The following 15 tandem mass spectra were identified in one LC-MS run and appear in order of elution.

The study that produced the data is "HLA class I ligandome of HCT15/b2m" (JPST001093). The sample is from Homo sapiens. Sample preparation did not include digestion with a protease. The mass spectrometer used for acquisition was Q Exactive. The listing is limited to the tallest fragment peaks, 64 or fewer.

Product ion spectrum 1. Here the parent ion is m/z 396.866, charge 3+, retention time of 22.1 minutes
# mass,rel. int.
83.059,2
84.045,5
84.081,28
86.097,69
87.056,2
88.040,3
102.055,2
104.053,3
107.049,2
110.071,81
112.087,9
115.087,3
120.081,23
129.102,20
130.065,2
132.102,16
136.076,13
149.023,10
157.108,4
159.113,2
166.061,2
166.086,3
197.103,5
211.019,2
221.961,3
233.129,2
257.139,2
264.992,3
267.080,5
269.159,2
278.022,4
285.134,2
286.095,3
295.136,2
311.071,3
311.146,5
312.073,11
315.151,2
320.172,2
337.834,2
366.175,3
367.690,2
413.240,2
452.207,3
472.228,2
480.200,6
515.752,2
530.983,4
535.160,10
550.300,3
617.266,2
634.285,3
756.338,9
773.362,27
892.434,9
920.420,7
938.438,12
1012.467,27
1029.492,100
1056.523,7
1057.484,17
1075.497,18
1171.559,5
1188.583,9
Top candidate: RYCGHRFHL [99%]
Backbone bonds with an ion: 6 of 8 | Precursor neutral mass: 1187.576 Da
Annotation:
86.097 → immonium L/I
110.071 → immonium H
112.087 → immonium R-NH3
120.081 → immonium F
132.102 → y1
136.076 → immonium Y
257.139 → FH-CO internal
267.080 → YC internal
269.159 → y2
285.134 → FH internal
320.172 → b2
452.207 → b7-NH3(2+)
480.200 → b4
617.266 → b5
756.338 → b6-NH3
773.362 → b6
892.434 → a7
920.420 → b7
1029.492 → a8
1057.484 → b8
1188.583 → prec

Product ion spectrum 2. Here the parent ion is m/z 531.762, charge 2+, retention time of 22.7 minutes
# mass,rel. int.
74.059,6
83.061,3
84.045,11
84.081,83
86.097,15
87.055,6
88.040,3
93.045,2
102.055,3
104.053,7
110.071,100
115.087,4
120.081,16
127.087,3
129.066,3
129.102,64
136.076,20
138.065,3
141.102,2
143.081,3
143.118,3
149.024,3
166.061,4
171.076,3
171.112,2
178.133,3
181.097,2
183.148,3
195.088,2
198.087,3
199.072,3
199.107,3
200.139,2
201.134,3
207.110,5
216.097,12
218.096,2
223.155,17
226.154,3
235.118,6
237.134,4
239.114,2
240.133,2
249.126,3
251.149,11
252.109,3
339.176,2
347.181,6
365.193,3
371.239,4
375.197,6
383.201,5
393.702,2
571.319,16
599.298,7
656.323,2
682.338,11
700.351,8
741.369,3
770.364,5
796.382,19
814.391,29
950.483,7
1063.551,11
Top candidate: HLNPHTNMV [99%]
Backbone bonds with an ion: 5 of 8 | Precursor neutral mass: 1061.509 Da
Annotation:
74.059 → immonium T
86.097 → immonium L/I
87.055 → immonium N
104.053 → immonium M
110.071 → immonium H
223.155 → a2
249.126 → y2
251.149 → b2
347.181 → b3-H2O
365.193 → b3
599.298 → b5
682.338 → b6-H2O
700.351 → b6
796.382 → b7-H2O
814.391 → b7

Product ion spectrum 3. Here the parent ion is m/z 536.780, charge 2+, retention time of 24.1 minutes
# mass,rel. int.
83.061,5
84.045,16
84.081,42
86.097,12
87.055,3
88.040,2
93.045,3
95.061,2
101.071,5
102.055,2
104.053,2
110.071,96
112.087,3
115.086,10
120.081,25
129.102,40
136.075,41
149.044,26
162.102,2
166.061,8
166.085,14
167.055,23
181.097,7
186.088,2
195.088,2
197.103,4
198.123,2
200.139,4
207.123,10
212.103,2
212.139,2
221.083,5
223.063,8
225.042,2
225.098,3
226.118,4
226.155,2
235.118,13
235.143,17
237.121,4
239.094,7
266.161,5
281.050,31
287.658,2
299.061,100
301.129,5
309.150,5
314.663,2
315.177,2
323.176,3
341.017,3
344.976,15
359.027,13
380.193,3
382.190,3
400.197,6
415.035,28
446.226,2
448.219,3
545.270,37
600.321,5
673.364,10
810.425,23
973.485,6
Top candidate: VYHKPPNAF [99%]
Backbone bonds with an ion: 7 of 8 | Precursor neutral mass: 1071.545 Da
Annotation:
84.081 → immonium K-NH3
87.055 → immonium N
110.071 → immonium H
120.081 → immonium F
136.075 → immonium Y
166.085 → y1
235.143 → a2
237.121 → y2
380.193 → PPNA internal
382.190 → b3-H2O
400.197 → b3
448.219 → y4
545.270 → y5
673.364 → y6
810.425 → y7
973.485 → y8

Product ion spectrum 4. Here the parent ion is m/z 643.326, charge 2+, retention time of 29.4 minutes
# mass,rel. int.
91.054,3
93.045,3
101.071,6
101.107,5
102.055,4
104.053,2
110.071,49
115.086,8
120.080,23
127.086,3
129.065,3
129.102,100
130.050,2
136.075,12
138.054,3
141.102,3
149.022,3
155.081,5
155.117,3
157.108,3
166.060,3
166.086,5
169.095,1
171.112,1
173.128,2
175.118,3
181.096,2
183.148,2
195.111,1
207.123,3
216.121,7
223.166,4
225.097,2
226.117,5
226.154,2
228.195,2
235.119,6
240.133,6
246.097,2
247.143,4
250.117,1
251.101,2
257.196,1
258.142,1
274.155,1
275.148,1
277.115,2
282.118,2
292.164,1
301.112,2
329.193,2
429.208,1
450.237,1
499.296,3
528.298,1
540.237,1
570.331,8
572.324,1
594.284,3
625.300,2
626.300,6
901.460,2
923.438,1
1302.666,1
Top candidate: KYASIEKNGEF [99%]
Backbone bonds with an ion: 5 of 10 | Precursor neutral mass: 1284.637 Da
Annotation:
101.107 → a1
102.055 → immonium E
120.080 → immonium F
136.075 → immonium Y
166.086 → y1
274.155 → b2-H2O
277.115 → y2-H2O
292.164 → b2
450.237 → b4
594.284 → y5
923.438 → y8

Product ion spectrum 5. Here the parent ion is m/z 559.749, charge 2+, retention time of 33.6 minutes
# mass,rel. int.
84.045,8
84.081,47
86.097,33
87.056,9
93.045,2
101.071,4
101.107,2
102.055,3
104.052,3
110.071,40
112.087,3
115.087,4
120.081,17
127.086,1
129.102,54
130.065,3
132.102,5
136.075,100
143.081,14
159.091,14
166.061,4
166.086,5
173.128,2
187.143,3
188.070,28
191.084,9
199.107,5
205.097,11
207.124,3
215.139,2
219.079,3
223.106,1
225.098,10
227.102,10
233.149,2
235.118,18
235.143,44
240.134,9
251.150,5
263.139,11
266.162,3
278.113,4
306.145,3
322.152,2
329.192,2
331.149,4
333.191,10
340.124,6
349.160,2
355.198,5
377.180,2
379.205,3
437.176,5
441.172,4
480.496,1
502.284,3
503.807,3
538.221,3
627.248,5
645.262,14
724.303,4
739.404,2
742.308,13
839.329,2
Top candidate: VYNPHSDTW [99%]
Backbone bonds with an ion: 5 of 8 | Precursor neutral mass: 1117.483 Da
Annotation:
87.056 → immonium N
110.071 → immonium H
136.075 → immonium Y
159.091 → immonium W
205.097 → y1
207.124 → PH-CO internal
225.098 → HS internal
235.118 → PH internal
235.143 → a2
263.139 → b2
278.113 → YN internal
306.145 → y2
322.152 → PHS internal
340.124 → HSD internal
349.160 → NPH internal
377.180 → b3
437.176 → PHSD internal
441.172 → HSDT internal
538.221 → PHSDT internal
627.248 → y5-H2O
645.262 → y5
724.303 → y6-H2O
742.308 → y6
839.329 → y7-NH3

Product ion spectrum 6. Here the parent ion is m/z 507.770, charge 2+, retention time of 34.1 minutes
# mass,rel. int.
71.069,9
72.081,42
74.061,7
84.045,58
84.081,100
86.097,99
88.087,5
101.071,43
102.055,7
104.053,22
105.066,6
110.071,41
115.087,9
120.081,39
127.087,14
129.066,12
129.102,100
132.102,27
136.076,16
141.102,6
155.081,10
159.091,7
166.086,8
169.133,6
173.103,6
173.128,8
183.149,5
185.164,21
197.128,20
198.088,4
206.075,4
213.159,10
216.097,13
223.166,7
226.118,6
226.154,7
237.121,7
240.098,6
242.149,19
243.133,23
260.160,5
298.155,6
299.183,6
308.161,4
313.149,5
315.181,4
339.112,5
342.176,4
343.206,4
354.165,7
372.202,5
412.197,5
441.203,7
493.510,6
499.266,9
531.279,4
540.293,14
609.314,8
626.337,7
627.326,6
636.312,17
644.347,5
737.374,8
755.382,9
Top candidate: KWGPASQQI [99%]
Backbone bonds with an ion: 6 of 8 | Precursor neutral mass: 1013.525 Da
Annotation:
84.045 → immonium Q-NH3
84.081 → immonium K-NH3
86.097 → immonium L/I
101.071 → immonium Q
132.102 → y1
159.091 → immonium W
226.118 → GPA internal
242.149 → y2-H2O
243.133 → y2-NH3
260.160 → y2
298.155 → b2-NH3
313.149 → GPAS internal
315.181 → b2
372.202 → b3
412.197 → WGPA internal
540.293 → b5
609.314 → b6-H2O
627.326 → b6
737.374 → b7-H2O
755.382 → b7

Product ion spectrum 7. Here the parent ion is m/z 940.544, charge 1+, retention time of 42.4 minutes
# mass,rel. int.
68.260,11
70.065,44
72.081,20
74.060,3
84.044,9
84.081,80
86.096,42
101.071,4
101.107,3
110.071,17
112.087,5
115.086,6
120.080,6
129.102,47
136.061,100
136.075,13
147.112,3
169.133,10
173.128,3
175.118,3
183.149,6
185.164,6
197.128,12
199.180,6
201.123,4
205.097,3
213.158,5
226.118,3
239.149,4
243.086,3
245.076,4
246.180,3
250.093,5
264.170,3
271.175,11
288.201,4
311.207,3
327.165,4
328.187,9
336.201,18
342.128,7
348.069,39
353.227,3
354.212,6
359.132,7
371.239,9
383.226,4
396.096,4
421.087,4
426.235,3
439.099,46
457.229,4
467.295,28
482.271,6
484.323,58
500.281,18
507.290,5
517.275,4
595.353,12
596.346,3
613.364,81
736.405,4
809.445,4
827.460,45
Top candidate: VIDEPVRL [95%]
Backbone bonds with an ion: 5 of 7 | Precursor neutral mass: 939.537 Da
Annotation:
70.065 → immonium P
72.081 → immonium V
84.044 → immonium E-H2O
86.096 → immonium L/I
112.087 → immonium R-NH3
185.164 → a2
213.158 → b2
288.201 → y2
328.187 → b3
342.128 → DEP internal
353.227 → PVR internal
457.229 → b4
467.295 → y4-NH3
482.271 → EPVR internal
484.323 → y4
595.353 → y5-H2O
596.346 → y5-NH3
613.364 → y5
809.445 → b7

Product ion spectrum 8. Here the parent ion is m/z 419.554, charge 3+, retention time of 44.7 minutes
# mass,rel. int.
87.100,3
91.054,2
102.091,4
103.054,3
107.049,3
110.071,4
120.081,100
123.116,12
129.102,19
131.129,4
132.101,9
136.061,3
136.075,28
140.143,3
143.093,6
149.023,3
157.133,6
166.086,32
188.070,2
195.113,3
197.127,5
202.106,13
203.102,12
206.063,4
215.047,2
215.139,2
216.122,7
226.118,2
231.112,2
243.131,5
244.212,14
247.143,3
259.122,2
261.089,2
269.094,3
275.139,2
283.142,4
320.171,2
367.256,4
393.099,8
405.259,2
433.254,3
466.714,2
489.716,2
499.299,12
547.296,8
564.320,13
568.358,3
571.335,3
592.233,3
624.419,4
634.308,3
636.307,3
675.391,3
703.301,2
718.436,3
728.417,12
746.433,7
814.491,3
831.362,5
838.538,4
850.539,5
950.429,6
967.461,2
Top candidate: RYINKALECF [99%]
Backbone bonds with an ion: 7 of 9 | Precursor neutral mass: 1255.640 Da
Annotation:
120.081 → immonium F
136.075 → immonium Y
166.086 → y1
215.139 → LE-CO internal
243.131 → LE internal
269.094 → y2
320.171 → b2
405.259 → a3
433.254 → b3
547.296 → b4
675.391 → b5
718.436 → a6
728.417 → b6-H2O
746.433 → b6

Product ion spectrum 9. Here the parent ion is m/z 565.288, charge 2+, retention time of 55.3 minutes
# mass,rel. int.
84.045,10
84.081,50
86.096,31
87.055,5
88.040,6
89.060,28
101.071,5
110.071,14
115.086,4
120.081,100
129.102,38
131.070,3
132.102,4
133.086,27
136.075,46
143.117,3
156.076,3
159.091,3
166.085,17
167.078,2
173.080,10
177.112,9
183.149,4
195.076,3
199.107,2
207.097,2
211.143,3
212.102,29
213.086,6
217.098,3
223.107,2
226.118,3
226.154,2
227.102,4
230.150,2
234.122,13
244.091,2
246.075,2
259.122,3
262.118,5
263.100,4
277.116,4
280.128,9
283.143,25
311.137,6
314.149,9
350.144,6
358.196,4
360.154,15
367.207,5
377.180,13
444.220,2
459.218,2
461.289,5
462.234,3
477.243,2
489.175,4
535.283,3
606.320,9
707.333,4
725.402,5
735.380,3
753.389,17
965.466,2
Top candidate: KYGSVAFPNF [99%]
Backbone bonds with an ion: 5 of 9 | Precursor neutral mass: 1128.561 Da
Annotation:
84.081 → immonium K-NH3
87.055 → immonium N
120.081 → immonium F
136.075 → immonium Y
166.085 → y1
262.118 → y2-H2O
263.100 → y2-NH3
280.128 → y2
360.154 → y3-NH3
377.180 → y3
535.283 → b5
606.320 → b6
735.380 → b7-H2O
753.389 → b7

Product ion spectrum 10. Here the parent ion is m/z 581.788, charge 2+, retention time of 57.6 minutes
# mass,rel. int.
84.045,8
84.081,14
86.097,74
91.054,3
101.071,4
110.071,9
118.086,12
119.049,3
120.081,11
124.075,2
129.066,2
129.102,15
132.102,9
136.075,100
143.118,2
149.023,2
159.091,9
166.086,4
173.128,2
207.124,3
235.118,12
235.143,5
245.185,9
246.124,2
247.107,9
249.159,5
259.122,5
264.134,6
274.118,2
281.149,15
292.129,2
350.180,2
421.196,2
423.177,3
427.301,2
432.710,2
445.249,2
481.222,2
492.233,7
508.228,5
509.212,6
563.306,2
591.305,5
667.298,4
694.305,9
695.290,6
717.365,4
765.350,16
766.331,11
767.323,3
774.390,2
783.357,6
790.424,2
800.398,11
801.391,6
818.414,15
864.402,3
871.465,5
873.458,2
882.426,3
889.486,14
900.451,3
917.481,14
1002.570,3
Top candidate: QYPHWAVYV [99%]
Backbone bonds with an ion: 5 of 8 | Precursor neutral mass: 1161.561 Da
Annotation:
84.045 → immonium Q-NH3
101.071 → a1
110.071 → immonium H
118.086 → y1
136.075 → immonium Y
159.091 → immonium W
207.124 → PH-CO internal
235.118 → PH internal
264.134 → a2
274.118 → b2-H2O
281.149 → y2
292.129 → b2
421.196 → PHW internal
432.710 → b7-H2O(2+)
492.233 → PHWA internal
508.228 → b4-H2O
509.212 → b4-NH3
591.305 → PHWAV internal
694.305 → b5-H2O
695.290 → b5-NH3
765.350 → b6-H2O
766.331 → b6-NH3
774.390 → y6
783.357 → b6
882.426 → b7

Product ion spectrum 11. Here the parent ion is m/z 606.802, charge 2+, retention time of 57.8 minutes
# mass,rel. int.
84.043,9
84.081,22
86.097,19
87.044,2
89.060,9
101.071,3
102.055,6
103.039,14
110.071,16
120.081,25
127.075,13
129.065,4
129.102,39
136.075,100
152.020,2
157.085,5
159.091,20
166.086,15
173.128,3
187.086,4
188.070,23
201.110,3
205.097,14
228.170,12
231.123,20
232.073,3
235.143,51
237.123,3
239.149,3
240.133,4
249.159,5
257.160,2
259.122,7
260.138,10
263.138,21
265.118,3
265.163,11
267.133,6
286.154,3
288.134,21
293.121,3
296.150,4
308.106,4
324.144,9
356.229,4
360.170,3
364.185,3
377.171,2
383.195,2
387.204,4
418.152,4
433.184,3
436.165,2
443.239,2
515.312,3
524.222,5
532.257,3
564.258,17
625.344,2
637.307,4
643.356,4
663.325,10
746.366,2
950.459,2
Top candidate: VYTWVKQCW [90%]
Backbone bonds with an ion: 7 of 8 | Precursor neutral mass: 1211.589 Da
Annotation:
84.043 → immonium Q-NH3
84.081 → immonium K-NH3
101.071 → immonium Q
136.075 → immonium Y
159.091 → immonium W
187.086 → y1-H2O
205.097 → y1
235.143 → a2
263.138 → b2
308.106 → y2
356.229 → VKQ internal
360.170 → KQC internal
364.185 → b3
387.204 → TWV internal
418.152 → y3-H2O
436.165 → y3
532.257 → b4-H2O
564.258 → y4
663.325 → y5
950.459 → y7

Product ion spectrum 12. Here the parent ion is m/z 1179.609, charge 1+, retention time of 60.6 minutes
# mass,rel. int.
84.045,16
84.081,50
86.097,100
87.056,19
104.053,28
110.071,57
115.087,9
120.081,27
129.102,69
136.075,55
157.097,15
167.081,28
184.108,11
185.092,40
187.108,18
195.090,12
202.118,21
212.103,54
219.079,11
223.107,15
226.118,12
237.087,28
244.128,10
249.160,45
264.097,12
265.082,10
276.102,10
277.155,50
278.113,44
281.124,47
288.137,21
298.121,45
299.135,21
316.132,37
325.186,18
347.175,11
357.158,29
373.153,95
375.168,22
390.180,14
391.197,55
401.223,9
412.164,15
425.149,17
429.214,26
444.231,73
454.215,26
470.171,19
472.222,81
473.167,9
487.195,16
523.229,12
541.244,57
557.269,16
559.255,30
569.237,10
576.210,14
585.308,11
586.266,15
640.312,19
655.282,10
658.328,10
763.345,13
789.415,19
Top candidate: IYNPSMGVSVL [90%]
Backbone bonds with an ion: 3 of 10 | Precursor neutral mass: 1178.602 Da
Annotation:
86.097 → immonium L/I
87.056 → immonium N
104.053 → immonium M
136.075 → immonium Y
226.118 → GVS-H2O internal
244.128 → GVS internal
249.160 → a2
276.102 → SMG internal
277.155 → b2
281.124 → NPS-H2O internal
288.137 → MGV internal
298.121 → PSM-H2O internal
299.135 → NPS internal
316.132 → PSM internal
373.153 → PSMG internal
375.168 → YNP internal
391.197 → b3
472.222 → PSMGV internal
557.269 → b5-H2O
559.255 → PSMGVS internal
763.345 → b7
789.415 → y8

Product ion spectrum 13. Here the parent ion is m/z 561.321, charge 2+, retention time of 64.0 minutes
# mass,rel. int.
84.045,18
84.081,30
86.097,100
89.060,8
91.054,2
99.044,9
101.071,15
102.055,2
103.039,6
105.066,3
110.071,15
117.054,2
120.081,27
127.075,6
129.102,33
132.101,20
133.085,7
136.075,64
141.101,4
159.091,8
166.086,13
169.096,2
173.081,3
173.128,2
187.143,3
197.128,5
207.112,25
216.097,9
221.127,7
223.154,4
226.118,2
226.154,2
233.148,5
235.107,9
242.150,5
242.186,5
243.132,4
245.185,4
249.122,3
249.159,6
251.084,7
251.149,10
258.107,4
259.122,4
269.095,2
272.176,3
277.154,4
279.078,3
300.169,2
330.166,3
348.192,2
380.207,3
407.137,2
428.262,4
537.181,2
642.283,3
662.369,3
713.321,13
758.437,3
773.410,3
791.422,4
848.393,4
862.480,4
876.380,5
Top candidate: AYLKWISQI [99%]
Backbone bonds with an ion: 5 of 8 | Precursor neutral mass: 1120.627 Da
Annotation:
84.045 → immonium Q-NH3
84.081 → immonium K-NH3
86.097 → immonium L/I
101.071 → immonium Q
132.101 → y1
136.075 → immonium Y
159.091 → immonium W
207.112 → a2
216.097 → SQ internal
235.107 → b2
242.150 → y2-H2O
242.186 → LK internal
243.132 → y2-NH3
249.159 → YL-CO internal
272.176 → WI-CO internal
277.154 → YL internal
300.169 → WI internal
330.166 → y3-NH3
348.192 → b3
428.262 → LKW internal
662.369 → b5
862.480 → b7

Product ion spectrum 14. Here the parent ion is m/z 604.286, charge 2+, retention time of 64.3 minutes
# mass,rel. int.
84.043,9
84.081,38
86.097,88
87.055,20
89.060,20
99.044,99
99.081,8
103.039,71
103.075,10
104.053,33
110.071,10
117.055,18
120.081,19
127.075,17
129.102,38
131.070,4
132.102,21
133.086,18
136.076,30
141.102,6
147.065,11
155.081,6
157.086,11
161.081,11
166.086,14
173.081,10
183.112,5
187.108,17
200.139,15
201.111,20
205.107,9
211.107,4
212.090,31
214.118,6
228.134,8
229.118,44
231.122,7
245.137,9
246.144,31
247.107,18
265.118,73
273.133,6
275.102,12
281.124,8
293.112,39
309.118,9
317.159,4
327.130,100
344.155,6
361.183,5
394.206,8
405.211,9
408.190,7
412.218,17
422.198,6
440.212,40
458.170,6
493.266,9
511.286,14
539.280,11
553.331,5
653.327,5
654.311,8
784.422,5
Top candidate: EYMPGGDLVNL [90%]
Backbone bonds with an ion: 4 of 10 | Precursor neutral mass: 1206.557 Da
Annotation:
84.043 → immonium E-H2O
86.097 → immonium L/I
87.055 → immonium N
104.053 → immonium M
132.102 → y1
136.076 → immonium Y
228.134 → y2-H2O
229.118 → y2-NH3
246.144 → y2
265.118 → a2
275.102 → b2-H2O
293.112 → b2
327.130 → PGGD internal
440.212 → PGGDL internal
539.280 → PGGDLV internal
784.422 → y8

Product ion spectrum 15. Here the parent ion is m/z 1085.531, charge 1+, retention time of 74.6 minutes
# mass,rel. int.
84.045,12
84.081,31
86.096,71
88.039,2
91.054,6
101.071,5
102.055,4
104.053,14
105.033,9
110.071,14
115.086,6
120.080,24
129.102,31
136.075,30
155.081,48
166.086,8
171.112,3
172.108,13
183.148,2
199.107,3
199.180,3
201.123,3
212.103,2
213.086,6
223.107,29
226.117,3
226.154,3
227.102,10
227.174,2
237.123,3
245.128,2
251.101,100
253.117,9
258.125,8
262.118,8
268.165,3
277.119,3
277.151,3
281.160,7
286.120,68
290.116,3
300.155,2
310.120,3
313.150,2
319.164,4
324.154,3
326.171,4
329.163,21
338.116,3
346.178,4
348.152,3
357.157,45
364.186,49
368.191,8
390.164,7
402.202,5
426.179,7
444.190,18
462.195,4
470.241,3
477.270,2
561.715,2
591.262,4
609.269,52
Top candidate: SYLLPGMASF [99%]
Backbone bonds with an ion: 6 of 9 | Precursor neutral mass: 1084.524 Da
Annotation:
86.096 → immonium L/I
104.053 → immonium M
120.080 → immonium F
136.075 → immonium Y
155.081 → PG internal
166.086 → y1
199.180 → LL-CO internal
223.107 → a2
227.174 → LL internal
251.101 → b2
253.117 → y2
268.165 → LPG internal
277.151 → YL internal
286.120 → PGM internal
290.116 → MAS internal
324.154 → y3
357.157 → PGMA internal
364.186 → b3
444.190 → PGMAS internal
477.270 → b4
591.262 → y6-H2O
609.269 → y6